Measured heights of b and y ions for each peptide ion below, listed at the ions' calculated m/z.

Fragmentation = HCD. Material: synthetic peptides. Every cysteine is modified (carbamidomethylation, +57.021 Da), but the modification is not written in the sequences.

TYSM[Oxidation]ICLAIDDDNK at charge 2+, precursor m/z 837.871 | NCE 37
147.11(35) y1
261.16(100) y2
265.12(75) b2
352.15(51) b3
376.18(42) y3
491.21(70) y4
499.19(20) b4
606.24(98) y5
719.32(77) y6
790.36(82) y7
903.44(48) y8
1063.47(53) y9
1176.56(29) y10

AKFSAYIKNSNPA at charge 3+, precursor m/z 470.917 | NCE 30
187.11(100) y2
200.14(20) b2
334.67(1) b6^2
347.21(7) b3
434.24(5) b4
505.28(9) b5
512.28(6) b9^2
555.80(9) b10^2
612.82(15) b11^2
630.32(4) y6
668.34(15) b6
743.40(2) y7
781.42(12) b7
909.52(2) b8

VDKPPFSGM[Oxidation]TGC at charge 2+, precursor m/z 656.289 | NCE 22
179.05(18) y1
215.10(12) b2
236.07(15) y2
337.12(14) y3
343.20(27) b3
541.17(10) y5
549.24(16) y10^2
606.75(10) y11^2
628.21(14) y6
684.37(10) b6
771.40(14) b7
872.33(9) y8
969.38(100) y9
975.46(9) b9
1076.51(12) b10
1097.48(7) y10
1133.53(21) b11

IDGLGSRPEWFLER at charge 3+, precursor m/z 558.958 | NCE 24
175.12(2) y1
229.12(20) b2
286.14(11) b3
399.22(2) b4
564.31(1) y4
566.80(1) y8^2
610.31(5) y9^2
629.81(1) b11^2
638.83(78) y10^2
695.37(9) y11^2
723.88(100) y12^2
750.39(1) y5
781.39(84) y13^2
976.49(1) y7

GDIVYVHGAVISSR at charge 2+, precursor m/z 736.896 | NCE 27
175.12(4) y1
262.15(2) y2
286.14(45) b3
349.18(8) y3
385.21(36) b4
413.73(31) y8^2
421.21(2) b8^2
462.27(7) y4
463.26(14) y9^2
544.80(41) y10^2
548.27(28) b5
561.34(6) y5
594.33(29) y11^2
632.37(9) y6
647.34(13) b6
650.87(34) y12^2
689.39(66) y7
708.39(2) y13^2
784.40(17) b7
826.45(100) y8
841.42(4) b8
912.46(3) b9
925.52(43) y9
1011.53(4) b10
1088.58(45) y10
1124.61(4) b11
1187.65(7) y11

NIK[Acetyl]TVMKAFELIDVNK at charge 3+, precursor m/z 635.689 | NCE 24
147.11(2) y1
228.13(11) b2
261.16(3) y2
360.22(3) y3
398.24(3) b3
429.25(2) b7^2
464.77(2) b8^2
475.25(7) y4
588.34(8) y5
588.83(3) y10^2
598.36(2) b5
602.82(7) b10^2
654.36(7) y11^2
659.37(5) b11^2
701.42(8) y6
703.89(6) y12^2
754.41(37) y13^2
773.42(2) b13^2
830.46(13) y7
839.47(100) y14^2
896.01(3) y15^2
928.53(3) b8
977.53(7) y8
1048.57(3) y9
1075.60(2) b9

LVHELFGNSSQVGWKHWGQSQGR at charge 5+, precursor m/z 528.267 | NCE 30
175.12(11) y1
213.16(4) b2
232.14(8) y2
240.13(5) b4^2
296.68(3) b5^2
350.22(21) b3
360.20(4) y3
398.72(2) b7^2
409.70(6) y7^2
442.89(5) y11^3
447.23(21) y4
475.91(6) y12^3
478.23(24) y8^2
479.26(64) b4
499.26(2) b9^2
518.60(8) y13^3
542.28(18) y9^2
542.77(10) b10^2
547.61(18) y14^3
575.29(11) y5
576.62(32) y15^3
592.35(56) b5
607.31(4) b16^3
614.63(12) y16^3
632.31(48) y6
633.64(29) y17^3
635.32(14) y10^2
663.83(100) y11^2
682.66(5) y18^3
713.36(62) y12^2
739.41(12) b6
777.39(13) y13^2
777.89(10) b14^2
796.44(11) b7
818.39(29) y7
820.91(25) y14^2
864.42(13) y15^2
910.48(3) b8
921.44(2) y16^2
955.45(24) y8
1083.54(2) y9
1084.54(2) b10

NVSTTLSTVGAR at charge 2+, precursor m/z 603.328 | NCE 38
175.12(20) y1
214.12(30) b2
246.16(2) y2
301.15(5) b3
303.18(8) y3
402.25(7) y4
503.29(9) y5
590.33(39) y6
703.41(24) y7
804.46(23) y8
905.51(24) y9
992.54(100) y10

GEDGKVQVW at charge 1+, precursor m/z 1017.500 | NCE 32
187.07(11) b2
205.10(7) y1
302.10(10) b3
359.12(16) b4
487.21(38) b5
586.28(100) b6
714.34(52) b7
813.41(51) b8